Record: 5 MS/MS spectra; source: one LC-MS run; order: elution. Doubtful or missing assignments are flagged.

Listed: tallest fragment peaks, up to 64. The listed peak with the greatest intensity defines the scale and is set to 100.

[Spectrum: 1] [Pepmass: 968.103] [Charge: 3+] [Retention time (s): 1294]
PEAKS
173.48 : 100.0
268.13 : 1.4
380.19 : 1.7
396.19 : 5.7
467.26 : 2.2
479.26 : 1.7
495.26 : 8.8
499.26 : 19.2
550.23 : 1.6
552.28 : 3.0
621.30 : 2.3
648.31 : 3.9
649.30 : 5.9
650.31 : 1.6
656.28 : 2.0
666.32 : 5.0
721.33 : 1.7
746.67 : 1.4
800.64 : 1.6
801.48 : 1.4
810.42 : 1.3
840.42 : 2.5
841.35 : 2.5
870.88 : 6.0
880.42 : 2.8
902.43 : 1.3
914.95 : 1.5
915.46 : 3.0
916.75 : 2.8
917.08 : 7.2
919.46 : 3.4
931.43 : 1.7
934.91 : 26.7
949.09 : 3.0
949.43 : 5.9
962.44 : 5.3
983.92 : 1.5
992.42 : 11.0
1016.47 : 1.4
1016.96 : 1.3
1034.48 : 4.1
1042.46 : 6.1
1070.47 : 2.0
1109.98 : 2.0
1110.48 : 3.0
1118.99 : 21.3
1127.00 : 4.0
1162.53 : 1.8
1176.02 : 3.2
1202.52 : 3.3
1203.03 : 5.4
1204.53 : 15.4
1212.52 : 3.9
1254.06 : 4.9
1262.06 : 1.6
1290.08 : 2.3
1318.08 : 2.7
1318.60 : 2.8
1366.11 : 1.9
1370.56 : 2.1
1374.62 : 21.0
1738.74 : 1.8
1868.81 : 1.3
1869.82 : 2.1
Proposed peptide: unknown

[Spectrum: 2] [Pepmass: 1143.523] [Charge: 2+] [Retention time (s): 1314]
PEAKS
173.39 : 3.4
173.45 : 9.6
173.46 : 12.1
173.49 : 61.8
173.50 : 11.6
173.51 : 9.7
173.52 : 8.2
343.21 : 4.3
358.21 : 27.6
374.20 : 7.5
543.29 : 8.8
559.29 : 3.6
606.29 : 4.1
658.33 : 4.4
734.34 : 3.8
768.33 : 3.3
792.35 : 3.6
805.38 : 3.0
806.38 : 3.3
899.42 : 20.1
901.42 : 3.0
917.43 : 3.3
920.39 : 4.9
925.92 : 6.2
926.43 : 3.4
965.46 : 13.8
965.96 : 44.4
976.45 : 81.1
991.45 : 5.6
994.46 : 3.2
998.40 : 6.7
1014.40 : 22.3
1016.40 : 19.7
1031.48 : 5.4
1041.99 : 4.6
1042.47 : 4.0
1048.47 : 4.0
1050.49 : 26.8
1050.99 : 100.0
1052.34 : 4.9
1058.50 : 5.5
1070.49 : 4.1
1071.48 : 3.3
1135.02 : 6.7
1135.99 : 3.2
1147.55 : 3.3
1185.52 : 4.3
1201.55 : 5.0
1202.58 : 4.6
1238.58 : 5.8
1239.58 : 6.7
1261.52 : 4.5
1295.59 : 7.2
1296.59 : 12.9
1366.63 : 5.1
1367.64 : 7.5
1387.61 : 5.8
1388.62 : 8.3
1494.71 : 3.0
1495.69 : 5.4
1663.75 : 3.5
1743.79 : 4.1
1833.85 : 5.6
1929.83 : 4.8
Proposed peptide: no confident match

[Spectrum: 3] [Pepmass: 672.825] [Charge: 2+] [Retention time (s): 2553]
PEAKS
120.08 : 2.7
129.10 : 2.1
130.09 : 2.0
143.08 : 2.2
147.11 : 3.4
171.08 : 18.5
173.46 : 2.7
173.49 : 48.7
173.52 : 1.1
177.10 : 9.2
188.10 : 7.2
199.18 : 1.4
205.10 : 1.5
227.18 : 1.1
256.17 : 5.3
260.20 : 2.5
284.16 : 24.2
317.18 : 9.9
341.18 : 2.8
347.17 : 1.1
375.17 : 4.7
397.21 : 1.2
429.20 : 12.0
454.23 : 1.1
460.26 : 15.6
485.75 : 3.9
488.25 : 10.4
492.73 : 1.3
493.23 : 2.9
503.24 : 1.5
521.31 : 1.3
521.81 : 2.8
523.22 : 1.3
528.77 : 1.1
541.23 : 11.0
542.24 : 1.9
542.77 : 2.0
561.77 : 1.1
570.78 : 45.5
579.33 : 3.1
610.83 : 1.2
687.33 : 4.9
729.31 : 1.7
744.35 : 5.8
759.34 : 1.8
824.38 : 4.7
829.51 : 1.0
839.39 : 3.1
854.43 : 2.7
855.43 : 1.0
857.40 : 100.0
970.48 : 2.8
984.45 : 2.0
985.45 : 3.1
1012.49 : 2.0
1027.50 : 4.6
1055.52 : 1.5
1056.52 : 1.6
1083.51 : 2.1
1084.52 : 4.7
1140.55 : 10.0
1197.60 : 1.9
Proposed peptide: no reliable match

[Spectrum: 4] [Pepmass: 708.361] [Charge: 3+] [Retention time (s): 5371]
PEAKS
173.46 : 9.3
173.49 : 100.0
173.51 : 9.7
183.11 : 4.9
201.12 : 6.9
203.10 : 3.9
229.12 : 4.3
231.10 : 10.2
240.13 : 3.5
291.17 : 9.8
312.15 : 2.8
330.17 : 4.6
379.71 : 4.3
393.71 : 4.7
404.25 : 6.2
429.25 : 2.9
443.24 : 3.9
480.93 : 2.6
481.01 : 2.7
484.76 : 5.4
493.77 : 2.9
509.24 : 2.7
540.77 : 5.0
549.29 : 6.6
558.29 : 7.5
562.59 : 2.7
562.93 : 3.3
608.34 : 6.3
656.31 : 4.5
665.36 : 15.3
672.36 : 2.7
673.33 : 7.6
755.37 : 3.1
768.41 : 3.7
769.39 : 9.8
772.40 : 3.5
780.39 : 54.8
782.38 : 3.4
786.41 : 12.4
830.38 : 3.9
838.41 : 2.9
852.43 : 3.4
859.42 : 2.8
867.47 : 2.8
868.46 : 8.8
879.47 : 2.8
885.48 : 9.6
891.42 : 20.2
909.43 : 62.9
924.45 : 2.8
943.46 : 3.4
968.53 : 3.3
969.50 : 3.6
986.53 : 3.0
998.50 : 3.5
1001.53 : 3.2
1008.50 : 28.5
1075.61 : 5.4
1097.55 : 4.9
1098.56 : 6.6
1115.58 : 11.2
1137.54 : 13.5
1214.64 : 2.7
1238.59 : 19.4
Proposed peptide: unknown

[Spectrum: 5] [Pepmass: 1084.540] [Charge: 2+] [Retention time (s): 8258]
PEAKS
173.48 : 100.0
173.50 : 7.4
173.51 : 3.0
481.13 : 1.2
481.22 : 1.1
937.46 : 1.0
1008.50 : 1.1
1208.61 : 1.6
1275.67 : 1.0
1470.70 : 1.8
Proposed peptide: unassigned

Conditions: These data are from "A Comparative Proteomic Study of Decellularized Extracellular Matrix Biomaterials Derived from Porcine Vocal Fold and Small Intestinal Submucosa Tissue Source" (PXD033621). Taxonomy: Sus scrofa. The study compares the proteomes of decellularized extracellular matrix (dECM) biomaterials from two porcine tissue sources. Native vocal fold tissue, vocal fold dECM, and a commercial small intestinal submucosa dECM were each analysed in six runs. Conditions of this sample: material: vocal fold; treatment: native (not decellularized). The protease here was trypsin. The experiment used Orbitrap Fusion as its mass spectrometer.